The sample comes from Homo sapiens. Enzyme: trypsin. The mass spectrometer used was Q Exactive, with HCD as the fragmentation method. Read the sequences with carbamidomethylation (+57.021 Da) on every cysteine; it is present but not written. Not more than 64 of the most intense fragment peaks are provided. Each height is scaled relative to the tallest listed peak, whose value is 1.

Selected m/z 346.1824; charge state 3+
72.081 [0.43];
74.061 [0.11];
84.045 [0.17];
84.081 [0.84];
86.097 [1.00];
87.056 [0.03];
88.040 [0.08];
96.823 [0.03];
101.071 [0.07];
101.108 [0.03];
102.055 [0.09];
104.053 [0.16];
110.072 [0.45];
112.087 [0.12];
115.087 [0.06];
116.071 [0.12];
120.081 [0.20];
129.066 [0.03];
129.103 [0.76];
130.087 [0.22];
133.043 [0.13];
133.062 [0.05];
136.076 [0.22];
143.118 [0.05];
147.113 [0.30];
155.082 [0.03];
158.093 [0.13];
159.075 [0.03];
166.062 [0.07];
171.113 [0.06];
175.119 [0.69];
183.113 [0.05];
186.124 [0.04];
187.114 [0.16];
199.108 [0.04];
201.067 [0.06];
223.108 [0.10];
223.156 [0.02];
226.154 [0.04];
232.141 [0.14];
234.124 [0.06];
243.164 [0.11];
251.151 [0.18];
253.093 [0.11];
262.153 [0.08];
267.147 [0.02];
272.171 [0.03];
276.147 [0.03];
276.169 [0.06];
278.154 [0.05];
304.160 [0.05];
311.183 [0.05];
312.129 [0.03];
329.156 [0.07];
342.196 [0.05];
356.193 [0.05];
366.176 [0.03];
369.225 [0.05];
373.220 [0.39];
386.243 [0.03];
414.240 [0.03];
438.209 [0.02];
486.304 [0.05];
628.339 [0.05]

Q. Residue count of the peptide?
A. Its length is 8 residues.

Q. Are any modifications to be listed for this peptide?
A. No modifications to list.

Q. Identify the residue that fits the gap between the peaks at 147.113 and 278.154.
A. The step is 131.041; methionine (M) has residue mass 131.040 and matches it.

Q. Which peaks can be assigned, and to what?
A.
- 72.081: imm V
- 74.061: y1++
- 84.045: imm E-H2O
- 84.081: imm K-NH3
- 88.040: imm D
- 101.108: imm K
- 102.055: imm E
- 104.053: imm M
- 112.087: imm R-NH3
- 129.103: y1-H2O
- 130.087: y1-NH3
- 147.113: y1
- 278.154: y2
- 386.243: a3
- 414.240: b3
- 628.339: b5

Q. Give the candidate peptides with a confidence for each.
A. RKEVDMMK 90%

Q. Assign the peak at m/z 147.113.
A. The ion observed at m/z 147.113 is y1. It represents the last residue (K), charge 1+.

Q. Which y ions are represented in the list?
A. y1 and y2.